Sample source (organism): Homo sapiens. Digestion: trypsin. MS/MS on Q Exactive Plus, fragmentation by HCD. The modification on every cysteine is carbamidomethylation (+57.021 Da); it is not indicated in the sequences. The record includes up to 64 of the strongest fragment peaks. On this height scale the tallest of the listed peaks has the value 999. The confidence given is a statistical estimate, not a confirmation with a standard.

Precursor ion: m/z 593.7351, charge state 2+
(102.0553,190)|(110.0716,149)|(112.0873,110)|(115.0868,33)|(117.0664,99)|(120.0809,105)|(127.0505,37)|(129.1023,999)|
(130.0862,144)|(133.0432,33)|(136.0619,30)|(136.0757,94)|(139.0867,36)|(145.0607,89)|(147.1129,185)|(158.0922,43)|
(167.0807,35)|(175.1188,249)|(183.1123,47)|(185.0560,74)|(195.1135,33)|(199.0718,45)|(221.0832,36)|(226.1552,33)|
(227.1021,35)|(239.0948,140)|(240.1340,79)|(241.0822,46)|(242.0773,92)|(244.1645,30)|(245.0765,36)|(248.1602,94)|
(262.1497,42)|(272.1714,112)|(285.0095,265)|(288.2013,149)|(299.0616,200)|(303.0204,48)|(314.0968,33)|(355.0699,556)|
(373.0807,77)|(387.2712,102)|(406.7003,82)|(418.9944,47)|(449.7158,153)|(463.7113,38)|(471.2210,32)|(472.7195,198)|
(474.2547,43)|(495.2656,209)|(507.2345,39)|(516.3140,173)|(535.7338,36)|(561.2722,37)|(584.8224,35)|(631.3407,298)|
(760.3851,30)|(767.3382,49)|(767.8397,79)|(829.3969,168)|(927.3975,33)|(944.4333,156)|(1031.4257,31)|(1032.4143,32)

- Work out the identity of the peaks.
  {"y1": 175.1188, "y2": 288.2013, "y3": 387.2712, "y4": 516.3140, "y5": 631.3407, "y6": 760.3851, "b2": 145.0607, "y1-17": 158.0922, "y7-98": 829.3969, "y8-98": 944.4333, "y8-98^2+": 472.7195, "b2-18": 127.0505, "b3-18": 242.0773, "a2": 117.0664, "immonium E": 102.0553, "immonium R-17": 112.0873}

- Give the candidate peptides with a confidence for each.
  {"GSDS[Phospho]EDEVLR": "99%"}

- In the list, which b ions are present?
  b2.

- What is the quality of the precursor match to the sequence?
  The m/z should be 593.7348 in theory, so the error is +0.5 ppm.

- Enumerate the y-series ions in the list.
  y1, y2, y3, y4, y5 and y6.